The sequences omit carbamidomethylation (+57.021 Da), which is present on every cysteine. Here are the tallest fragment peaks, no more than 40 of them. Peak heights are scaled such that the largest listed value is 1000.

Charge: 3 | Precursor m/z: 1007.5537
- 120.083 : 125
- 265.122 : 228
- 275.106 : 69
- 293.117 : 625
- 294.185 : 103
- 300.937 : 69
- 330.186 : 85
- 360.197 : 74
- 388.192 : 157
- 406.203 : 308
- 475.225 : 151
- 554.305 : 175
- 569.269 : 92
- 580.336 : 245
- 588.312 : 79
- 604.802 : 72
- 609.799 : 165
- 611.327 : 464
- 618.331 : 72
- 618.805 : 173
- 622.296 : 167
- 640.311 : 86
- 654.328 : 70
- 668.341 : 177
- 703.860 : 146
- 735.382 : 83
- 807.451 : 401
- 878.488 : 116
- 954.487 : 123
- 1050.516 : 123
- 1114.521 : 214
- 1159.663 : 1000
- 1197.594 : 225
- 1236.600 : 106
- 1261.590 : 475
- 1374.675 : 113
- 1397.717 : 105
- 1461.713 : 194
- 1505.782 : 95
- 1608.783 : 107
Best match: EVKGNVPSHTEIDSVVAVPALFLQEVSR (possible, 60%) or another sequence or form (possible, 40%)
Precursor neutral mass: 3019.639 Da
Identified fragments:
- 120.083 : 125 immonium F
- 265.122 : 228 ?
- 275.106 : 69 ?
- 293.117 : 625 ?
- 294.185 : 103 ?
- 300.937 : 69 ?
- 330.186 : 85 ?
- 360.197 : 74 ?
- 388.192 : 157 ?
- 406.203 : 308 ?
- 475.225 : 151 ?
- 554.305 : 175 ?
- 569.269 : 92 ?
- 580.336 : 245 y10^2+
- 588.312 : 79 ?
- 604.802 : 72 ?
- 609.799 : 165 ?
- 611.327 : 464 ?
- 618.331 : 72 y5
- 618.805 : 173 ?
- 622.296 : 167 ?
- 640.311 : 86 ?
- 654.328 : 70 ?
- 668.341 : 177 ?
- 703.860 : 146 b13^2+
- 735.382 : 83 ?
- 807.451 : 401 ?
- 878.488 : 116 y7
- 954.487 : 123 ?
- 1050.516 : 123 ?
- 1114.521 : 214 ?
- 1159.663 : 1000 y10
- 1197.594 : 225 ?
- 1236.600 : 106 ?
- 1261.590 : 475 ?
- 1374.675 : 113 ?
- 1397.717 : 105 ?
- 1461.713 : 194 ?
- 1505.782 : 95 ?
- 1608.783 : 107 ?

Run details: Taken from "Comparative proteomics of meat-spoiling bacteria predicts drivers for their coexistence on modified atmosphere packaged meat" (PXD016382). The sample: material: bacterial cells; medium: meat simulation medium; time: exponential growth phase. Protein cleavage by trypsin. Peptides were fragmented with HCD and the spectra were recorded on Q Exactive HF-X.